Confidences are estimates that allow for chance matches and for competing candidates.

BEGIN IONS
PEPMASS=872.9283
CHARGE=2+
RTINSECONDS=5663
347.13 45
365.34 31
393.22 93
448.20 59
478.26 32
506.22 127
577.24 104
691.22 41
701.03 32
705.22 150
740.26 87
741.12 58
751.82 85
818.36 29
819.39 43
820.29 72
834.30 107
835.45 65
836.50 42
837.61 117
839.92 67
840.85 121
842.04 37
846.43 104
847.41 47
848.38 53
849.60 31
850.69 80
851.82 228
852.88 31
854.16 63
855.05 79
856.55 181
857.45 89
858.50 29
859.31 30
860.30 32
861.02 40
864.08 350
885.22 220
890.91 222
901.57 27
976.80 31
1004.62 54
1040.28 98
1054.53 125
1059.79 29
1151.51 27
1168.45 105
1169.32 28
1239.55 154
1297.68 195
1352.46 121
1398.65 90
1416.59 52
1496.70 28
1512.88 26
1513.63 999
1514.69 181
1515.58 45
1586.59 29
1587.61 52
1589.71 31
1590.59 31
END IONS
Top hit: [+229.1629]-YLAQWYNETN[+0.9840]GR
Confidence: almost certain, 99%
Next best: none found
PTMs: a TMT 6/10/11-plex tag on the N-terminus and deamidation on N10 | Elemental formula: C76[13C]4H114N19[15N]O24 | Mass error: +0.1 ppm | Intensity explained: 52% | Bonds covered: 8 of 11 | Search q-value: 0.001 | Taxon: Mus musculus | Observed mass: 1743.842 Da | Stretches of unproven order: A3-Q4, N7-E8, G11-R12
Identified fragments:
* 347.13 = y3
* 448.20 = y4
* 691.22 = y6
* 854.16 = y7
* 1040.28 = y8
* 1239.55 = y10
* 1352.46 = y11
* 393.22 = b1
* 506.22 = b2
* 705.22 = b4
* 1054.53 = b6
* 1297.68 = b8
* 1398.65 = b9
* 1513.63 = b10
* 1496.70 = b10-NH3
* 365.34 = a1
* 478.26 = a2
* 577.24 = y5 or b3
* 1168.45 = y9 or b7
* 864.08 = parent-H2O++
* 1514.69 = b10 isotope

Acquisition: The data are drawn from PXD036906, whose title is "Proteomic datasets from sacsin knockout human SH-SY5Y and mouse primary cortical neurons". The sample was obtained from Mus musculus. Proteolysis was carried out with trypsin. The spectra were recorded with CID fragmentation. Fragment m/z values are accurate only to about 0.5.